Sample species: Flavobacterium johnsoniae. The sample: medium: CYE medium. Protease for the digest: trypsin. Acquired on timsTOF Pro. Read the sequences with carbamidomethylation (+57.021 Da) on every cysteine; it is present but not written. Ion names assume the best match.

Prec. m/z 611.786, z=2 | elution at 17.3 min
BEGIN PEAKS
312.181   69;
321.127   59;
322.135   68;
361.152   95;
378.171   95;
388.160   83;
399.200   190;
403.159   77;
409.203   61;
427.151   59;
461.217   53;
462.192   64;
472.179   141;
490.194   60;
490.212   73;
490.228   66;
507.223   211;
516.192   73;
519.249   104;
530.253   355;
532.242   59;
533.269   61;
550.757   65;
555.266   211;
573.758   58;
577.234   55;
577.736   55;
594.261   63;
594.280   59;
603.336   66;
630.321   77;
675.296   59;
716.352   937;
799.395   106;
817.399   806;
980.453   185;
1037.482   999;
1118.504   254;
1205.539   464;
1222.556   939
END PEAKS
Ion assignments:
312.18	y2
530.25	y4
716.35	y6
817.40	y7
409.20	y7^2
980.45	y8
1037.48	y9
519.25	y9^2
507.22	b5
594.26	b6
799.40	y7-H2O
388.16	b4-H2O
490.19	b5-NH3
577.23	b6-NH3
First choice: NAGYTSVMSHR (confidence 0.99)
PTMs: none | Monoisotopic mass: 1221.5561 Da | Share of listed intensity explained: 54% | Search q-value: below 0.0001 | Protein: Enolase (eno, A5FN12) | Protein positions: 360-370 | Organism: Flavobacterium johnsoniae